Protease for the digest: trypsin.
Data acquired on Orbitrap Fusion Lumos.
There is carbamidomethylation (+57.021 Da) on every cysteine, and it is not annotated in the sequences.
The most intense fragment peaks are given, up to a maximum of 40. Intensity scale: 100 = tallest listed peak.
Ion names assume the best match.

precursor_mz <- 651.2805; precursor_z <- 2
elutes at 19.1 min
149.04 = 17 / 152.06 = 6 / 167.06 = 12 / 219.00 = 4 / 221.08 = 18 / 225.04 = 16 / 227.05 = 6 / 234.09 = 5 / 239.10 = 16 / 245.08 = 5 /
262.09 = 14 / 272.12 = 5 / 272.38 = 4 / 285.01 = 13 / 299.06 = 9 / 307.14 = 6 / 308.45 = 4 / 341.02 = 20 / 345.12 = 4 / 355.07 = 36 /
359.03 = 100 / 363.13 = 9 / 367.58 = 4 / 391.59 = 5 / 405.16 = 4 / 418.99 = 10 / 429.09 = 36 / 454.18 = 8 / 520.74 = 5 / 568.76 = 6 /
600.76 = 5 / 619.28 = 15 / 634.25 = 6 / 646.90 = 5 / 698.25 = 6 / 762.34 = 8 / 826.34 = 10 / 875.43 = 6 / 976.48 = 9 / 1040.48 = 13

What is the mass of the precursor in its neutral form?
A neutral mass of 1300.546 Da follows from (m/z − 1.00728) × 2.

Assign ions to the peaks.
234.09 = a2+ | 262.09 = b2+ | 307.14 = y2+ | 345.12 = b3-H2O+ | 363.13 = b3+ | 405.16 = y6-NH3++ | 454.18 = y3+ | 520.74 = y8++ | 568.76 = y9-CH4SO++ | 600.76 = y9++ | 619.28 = precursor-CH4SO++ | 634.25 = y5-CH4SO+ | 698.25 = y5+ | 762.34 = y6-CH4SO+ | 826.34 = y6+ | 875.43 = y7-CH4SO+ | 976.48 = y8-CH4SO+ | 1040.48 = y8+

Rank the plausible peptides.
TCTLKEDM(ox)CK, 99%

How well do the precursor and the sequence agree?
theoretical_mz=651.2803; error=+0.2 ppm.

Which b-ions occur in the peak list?
b2 and b3.

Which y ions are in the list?
y2, y3, y5, y6, y8 and y9.